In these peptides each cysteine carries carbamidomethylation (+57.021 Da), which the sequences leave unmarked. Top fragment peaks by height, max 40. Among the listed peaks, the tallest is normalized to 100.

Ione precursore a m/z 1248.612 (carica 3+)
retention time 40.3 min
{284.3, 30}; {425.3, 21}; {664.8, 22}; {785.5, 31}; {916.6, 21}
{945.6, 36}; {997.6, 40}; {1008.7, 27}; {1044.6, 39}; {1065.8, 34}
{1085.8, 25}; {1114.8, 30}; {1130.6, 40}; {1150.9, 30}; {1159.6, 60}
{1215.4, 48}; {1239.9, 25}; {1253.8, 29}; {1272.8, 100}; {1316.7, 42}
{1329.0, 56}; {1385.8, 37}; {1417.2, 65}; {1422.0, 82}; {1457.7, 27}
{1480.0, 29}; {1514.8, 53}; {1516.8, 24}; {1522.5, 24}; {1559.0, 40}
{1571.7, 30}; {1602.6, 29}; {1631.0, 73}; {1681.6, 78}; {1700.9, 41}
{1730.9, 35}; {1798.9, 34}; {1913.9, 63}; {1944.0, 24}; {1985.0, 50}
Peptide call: IAVVTGSGTDWLDEAVDAGADALVTGEGKGQVYHDAR - confident
Mods: none
Chemical formula: C161H251N45O58
Calculated monoisotopic mass: 3742.8075 Da
Intensity explained: 58%
Bonds covered: 18 of 36
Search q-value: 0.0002
Measured neutral mass: 3742.814 Da
Ion assignments: {"945.6": "y8", "1130.6": "y10", "1316.7": "y12", "1516.8": "y14", "1700.9": "y16", "1944.0": "y19", "1065.8": "y21^2", "1150.9": "y23^2", "1215.4": "y24^2", "1272.8": "y25^2", "1329.0": "y26^2", "1422.0": "y27^2", "1480.0": "y28^2", "1559.0": "y30^2", "1602.6": "y31^2", "1631.0": "y32^2", "1681.6": "y33^2", "1730.9": "y34^2", "284.3": "b3", "1114.8": "b23^2", "1798.9": "y17-17"}

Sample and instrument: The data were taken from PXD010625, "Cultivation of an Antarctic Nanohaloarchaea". Proteins were digested with trypsin. What were the spectra measured on? Orbitrap Fusion Lumos. Fragments were measured at unit resolution, so match them within 0.5 m/z.